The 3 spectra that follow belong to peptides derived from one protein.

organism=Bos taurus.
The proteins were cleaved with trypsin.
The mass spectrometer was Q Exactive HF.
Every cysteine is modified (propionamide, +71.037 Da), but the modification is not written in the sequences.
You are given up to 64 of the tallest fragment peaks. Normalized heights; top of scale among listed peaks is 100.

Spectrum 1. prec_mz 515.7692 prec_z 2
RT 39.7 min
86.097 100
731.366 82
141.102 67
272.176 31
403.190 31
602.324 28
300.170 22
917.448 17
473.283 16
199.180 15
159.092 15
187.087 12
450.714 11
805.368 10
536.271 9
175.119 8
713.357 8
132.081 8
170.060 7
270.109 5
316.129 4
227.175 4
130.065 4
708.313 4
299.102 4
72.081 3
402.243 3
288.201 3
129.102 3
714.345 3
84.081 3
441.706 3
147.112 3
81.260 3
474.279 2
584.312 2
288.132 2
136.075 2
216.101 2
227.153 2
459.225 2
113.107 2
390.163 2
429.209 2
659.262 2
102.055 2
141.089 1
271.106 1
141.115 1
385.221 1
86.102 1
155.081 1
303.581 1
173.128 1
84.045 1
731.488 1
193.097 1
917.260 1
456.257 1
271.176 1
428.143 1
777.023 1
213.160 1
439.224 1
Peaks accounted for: y1 +R 175.12 | y2 +L 288.20 | y3 +N 402.24 | y4 +A 473.28 | y5 +E 602.32 | y6 +E 731.37 | y7 +W 917.45 | y7^2 459.23 | b2 +IW 300.17 | b3 +E 429.21 | y2-17 271.18 | y3-17 385.22 | y4-17 456.26 | y5-18 584.31 | y6-18 713.36 | y6-17 714.35 | y7-17^2 450.71 | a2 272.18 | int. WE-28 288.13 | int. WE 316.13 | E-18 immonium 84.05 | L/I immonium 86.10 | E immonium 102.06 | W immonium 159.09
Proposed sequence: IWEEANLR, 99%

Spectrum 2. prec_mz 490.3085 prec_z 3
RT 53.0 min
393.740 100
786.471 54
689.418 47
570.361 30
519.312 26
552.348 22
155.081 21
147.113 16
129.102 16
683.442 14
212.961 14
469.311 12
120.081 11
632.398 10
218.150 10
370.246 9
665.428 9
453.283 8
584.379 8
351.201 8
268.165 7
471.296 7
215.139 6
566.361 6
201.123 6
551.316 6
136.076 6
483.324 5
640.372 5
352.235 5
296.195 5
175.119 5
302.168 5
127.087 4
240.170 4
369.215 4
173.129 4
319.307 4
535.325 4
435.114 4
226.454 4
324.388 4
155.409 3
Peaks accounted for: y1 +K 147.11 | y2 +A 218.15 | y5 +TSL 519.31 | y6 +I 632.40 | y7 +G 689.42 | y8 +P 786.47 | y8^2 393.74 | b4 370.25 | b5 +V 469.31 | b6 +T 570.36 | b7 +L 683.44 | y1-18 129.10 | y2-17 201.12 | b3-18^2 120.08 | b4-18 352.24 | b6-18 552.35 | b7-18 665.43 | int. PG-28 127.09 | int. PG 155.08 | int. TL 215.14 | int. LPG 268.17 | int. TLPG 369.22
Proposed sequence: AGKLVTLPGITSLAK, 99%

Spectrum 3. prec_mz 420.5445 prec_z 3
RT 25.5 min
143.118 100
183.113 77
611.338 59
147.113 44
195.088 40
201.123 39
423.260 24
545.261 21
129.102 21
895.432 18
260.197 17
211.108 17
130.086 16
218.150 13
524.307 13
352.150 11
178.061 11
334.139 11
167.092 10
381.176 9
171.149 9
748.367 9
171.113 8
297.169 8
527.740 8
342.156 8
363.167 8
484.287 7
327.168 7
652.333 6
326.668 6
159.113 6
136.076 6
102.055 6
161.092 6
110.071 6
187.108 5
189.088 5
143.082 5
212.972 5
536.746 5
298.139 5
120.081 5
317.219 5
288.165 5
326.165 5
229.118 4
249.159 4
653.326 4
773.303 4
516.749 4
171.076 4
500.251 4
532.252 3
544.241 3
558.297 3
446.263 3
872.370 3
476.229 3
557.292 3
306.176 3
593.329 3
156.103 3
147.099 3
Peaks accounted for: y1 +K 147.11 | y2 +A 218.15 | y3 +V 317.22 | y3^2 159.11 | y4 +E 446.26 | y6 +CQ 748.37 | y7 +F 895.43 | y8^2 +H 516.75 | y9^2 +G 545.26 | b2 +GI 171.11 | y1-18 129.10 | y1-17 130.09 | y2-17 201.12 | y5-17 557.29 | y9-17^2 536.75 | a2 143.12 | int. GHF 342.16 | E immonium 102.06 | H immonium 110.07 | F immonium 120.08
Proposed sequence: GIGHFCQEVAK, 99%

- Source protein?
  L-serine deaminase (SDSL, A5PKH5).

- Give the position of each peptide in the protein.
  GIGHFCQEVAK (51-61), IWEEANLR (119-126), AGKLVTLPGITSLAK (213-227).

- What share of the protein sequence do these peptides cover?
  Residue count: 34 covered of 329 total (10%).